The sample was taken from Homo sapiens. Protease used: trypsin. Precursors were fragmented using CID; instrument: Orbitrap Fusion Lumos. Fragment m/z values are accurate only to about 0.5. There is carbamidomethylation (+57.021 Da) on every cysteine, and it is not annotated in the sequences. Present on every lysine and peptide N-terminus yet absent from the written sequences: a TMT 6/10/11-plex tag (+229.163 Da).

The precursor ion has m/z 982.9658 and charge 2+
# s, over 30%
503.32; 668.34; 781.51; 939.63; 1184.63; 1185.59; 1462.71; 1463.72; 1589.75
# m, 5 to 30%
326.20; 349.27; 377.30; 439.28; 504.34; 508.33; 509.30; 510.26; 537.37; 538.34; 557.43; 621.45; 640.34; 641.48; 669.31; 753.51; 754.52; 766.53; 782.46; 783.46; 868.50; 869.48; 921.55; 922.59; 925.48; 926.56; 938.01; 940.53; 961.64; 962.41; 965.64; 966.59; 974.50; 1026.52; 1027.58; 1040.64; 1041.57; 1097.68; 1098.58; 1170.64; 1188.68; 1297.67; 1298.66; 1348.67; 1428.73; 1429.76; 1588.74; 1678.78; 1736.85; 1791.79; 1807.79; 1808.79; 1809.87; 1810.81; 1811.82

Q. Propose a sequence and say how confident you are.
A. FCMISATFCDSQLR, 0.99

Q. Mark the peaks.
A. {"y4": 503.32, "y7": 925.48, "y8": 1026.52, "y9": 1097.68, "y10": 1184.63, "y11": 1297.67, "y12": 1428.73, "y13": 1588.74, "b1": 377.30, "b2": 537.37, "b3": 668.34, "b4": 781.51, "b5": 868.50, "b6": 939.63, "b7": 1040.64, "b10": 1462.71, "b6-18": 921.55, "a1": 349.27, "a2": 509.30, "a3": 640.34, "a4": 753.51, "y4 13C": 504.34, "b3 13C": 669.31, "b4 13C": 782.46, "b6 13C": 940.53}

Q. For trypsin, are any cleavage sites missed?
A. None present.

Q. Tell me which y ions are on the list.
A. y4, y7, y8, y9, y10, y11, y12 and y13.

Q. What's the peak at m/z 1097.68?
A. Ion y9 is the peak at m/z 1097.68: the last 9 residues (ATFCDSQLR), charge 1+.

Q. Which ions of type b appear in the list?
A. b1, b2, b3, b4, b5, b6, b7 and b10.